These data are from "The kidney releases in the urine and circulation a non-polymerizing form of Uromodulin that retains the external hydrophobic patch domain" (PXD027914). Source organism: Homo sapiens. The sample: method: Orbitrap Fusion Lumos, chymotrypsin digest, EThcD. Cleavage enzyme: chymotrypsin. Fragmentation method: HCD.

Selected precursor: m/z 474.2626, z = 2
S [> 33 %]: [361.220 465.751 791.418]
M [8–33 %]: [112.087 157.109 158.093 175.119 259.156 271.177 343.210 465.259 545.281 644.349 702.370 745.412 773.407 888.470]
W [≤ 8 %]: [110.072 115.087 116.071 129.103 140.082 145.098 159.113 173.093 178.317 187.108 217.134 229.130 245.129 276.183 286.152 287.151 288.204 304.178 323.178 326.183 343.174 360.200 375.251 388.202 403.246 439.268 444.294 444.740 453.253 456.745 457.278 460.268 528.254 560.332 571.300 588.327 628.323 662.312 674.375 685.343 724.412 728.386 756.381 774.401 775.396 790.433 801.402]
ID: RFVGQGGAR 0.99
Modified residues: none; Precursor mass error: +1.0 ppm; Protein: Uromodulin (UMOD, P07911); Precursor neutral mass: 946.511 Da; Order not shown by the fragments: none
Identified fragments: imm R-NH3 at 112.087, y1-H2O at 157.109, y1-NH3 at 158.093, y1 at 175.119, y2-NH3 at 229.130, a2 at 276.183, y3-NH3 at 286.152, b2-NH3 at 287.151, b2 at 304.178, b6 2+ at 323.178, y4-NH3 at 343.174, y4 at 360.200, a3 at 375.251, b3 at 403.246, b4 at 460.268, precursor-H2O 2+ at 465.259, precursor-NH3 2+ at 465.751, y6-NH3 at 528.254, y6 at 545.281, a5 at 560.332, b5-NH3 at 571.300, b5 at 588.327, b6-NH3 at 628.323, y7 at 644.349, a7 at 674.375, b7-NH3 at 685.343, b7 at 702.370, a8 at 745.412, b8-NH3 at 756.381, b8 at 773.407, y8 at 791.418